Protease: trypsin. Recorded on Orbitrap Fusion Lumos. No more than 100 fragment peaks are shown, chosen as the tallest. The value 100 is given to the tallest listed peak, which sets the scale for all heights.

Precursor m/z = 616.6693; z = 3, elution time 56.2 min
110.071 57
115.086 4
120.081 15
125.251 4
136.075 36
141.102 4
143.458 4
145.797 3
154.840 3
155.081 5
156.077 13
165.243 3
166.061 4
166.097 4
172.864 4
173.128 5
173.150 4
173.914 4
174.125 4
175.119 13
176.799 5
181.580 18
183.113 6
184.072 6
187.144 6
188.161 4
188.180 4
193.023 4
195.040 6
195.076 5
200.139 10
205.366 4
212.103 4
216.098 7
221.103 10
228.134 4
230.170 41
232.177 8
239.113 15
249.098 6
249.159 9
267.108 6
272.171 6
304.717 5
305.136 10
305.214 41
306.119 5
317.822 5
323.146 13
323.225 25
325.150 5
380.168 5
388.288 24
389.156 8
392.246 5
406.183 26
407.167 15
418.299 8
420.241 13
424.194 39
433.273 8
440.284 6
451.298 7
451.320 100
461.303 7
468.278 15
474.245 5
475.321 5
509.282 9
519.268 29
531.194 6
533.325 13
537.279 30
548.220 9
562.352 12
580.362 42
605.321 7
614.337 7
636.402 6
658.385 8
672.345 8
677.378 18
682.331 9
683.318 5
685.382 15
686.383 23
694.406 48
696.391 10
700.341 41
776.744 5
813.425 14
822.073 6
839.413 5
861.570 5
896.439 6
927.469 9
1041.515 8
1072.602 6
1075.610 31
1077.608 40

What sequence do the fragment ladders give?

Precursor: m/z 616.6693; charge: 3+; neutral mass: 1846.986 Da.

The y ladder begins at 19.018 (water plus a proton) and is read from the C-terminus:
y1 451.320: +432.302 = K(+304.21)
y2 580.362: +129.042 = E
y3 694.406: +114.044 = N
From the last y ion to the whole peptide (MH+): 1153.59 = an unread stretch

Stepping through the b ions from the N-terminus, beginning from a proton (1.007):
b 323.146: +322.139 = an unread stretch
b 424.194: +101.048 = T
b 537.279: +113.085 = L/I
b 700.341: +163.062 = Y
b 813.425: +113.084 = L/I
b 927.469: +114.044 = N
b 1041.515: +114.046 = N

Joining the ladders at b 1041.515 and y 694.406: 113.08 = L/I

Sequence with mass gaps: <322.139>TLYLNNLNEK[TMTpro]. Leu and Ile weigh the same, so both are written L.

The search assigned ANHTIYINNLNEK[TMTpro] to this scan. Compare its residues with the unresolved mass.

ANH accounts for the 322.139 gap (calc. 322.139).
Its calculated mass is 1846.986 Da, and the precursor gives 1846.986.

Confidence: very high
Fragment matches: 451.320 is y1 +K[TMTpro], 580.362 is y2 +E, 694.406 is y3 +N, 323.146 is b3 +ANH, 424.194 is b4 +T, 537.279 is b5 +I, 700.341 is b6 +Y, 813.425 is b7 +I, 927.469 is b8 +N, 1041.515 is b9 +N, 562.352 is y2-H2O, 677.378 is y3-NH3, 509.282 is y6-H2O++, 305.136 is b3-H2O, 306.119 is b3-NH3, 406.183 is b4-H2O, 407.167 is b4-NH3, 519.268 is b5-H2O, 682.331 is b6-H2O, 683.318 is b6-NH3, 672.345 is a6, 200.139 is IN-CO internal, 221.103 is HT-H2O internal, 228.134 is IN internal, 239.113 is HT internal, 110.071 is immonium H, 136.075 is immonium Y, 305.214 is whole tag